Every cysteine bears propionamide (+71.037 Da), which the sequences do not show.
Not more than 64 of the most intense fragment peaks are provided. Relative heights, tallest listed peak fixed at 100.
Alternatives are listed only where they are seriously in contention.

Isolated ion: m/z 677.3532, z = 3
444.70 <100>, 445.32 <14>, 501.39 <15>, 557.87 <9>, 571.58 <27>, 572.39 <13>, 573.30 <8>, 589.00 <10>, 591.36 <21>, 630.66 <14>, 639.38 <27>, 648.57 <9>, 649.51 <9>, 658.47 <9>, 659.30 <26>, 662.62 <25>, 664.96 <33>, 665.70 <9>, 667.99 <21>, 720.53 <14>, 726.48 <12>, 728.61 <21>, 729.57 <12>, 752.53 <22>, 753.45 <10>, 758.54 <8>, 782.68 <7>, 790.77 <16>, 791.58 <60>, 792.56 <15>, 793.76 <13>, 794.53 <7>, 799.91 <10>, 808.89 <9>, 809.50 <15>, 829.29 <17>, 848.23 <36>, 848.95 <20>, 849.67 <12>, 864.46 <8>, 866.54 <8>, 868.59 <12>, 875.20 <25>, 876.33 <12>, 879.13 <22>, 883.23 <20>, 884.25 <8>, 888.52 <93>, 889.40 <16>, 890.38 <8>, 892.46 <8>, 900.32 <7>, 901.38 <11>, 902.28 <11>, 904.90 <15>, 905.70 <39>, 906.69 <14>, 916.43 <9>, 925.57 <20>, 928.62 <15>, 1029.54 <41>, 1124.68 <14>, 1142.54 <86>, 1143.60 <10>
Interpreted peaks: y(5) at 591.36, y(6) at 662.62, y(7) at 791.58, y(8) at 888.52, y(9)²⁺ at 501.39, y(10)²⁺ at 557.87, b(9) at 916.43, b(10) at 1029.54, b(11) at 1142.54, b(17)²⁺ at 879.13, b(18)²⁺ at 928.62, y(4) or y(8)²⁺ at 444.70, b(14)²⁺ or y(13)-H2O²⁺ at 720.53, y(7) M+1 at 792.56, y(8) M+1 at 889.40, b(11) M+1 at 1143.60
First choice: LAN(+0.98)GESIDDILPEAFAVVR - leaning
Measured neutral mass: 2029.038 Da

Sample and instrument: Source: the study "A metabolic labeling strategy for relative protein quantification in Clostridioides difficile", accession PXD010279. The sample material stems from Clostridioides difficile 630. Sample conditions: strain: 630Δerm; material: cells; extract: cytosolic protein fraction; medium: brain heart infusion (BHI) complex medium; time: late exponential phase; internal standard: 15N-labelled cells grown on 15N-CDCM. Digestion was done with trypsin. Mass spectrometer: LTQ Orbitrap Velos. Fragmentation method: CID. Low-resolution MS/MS; allow 0.5 m/z on fragment masses.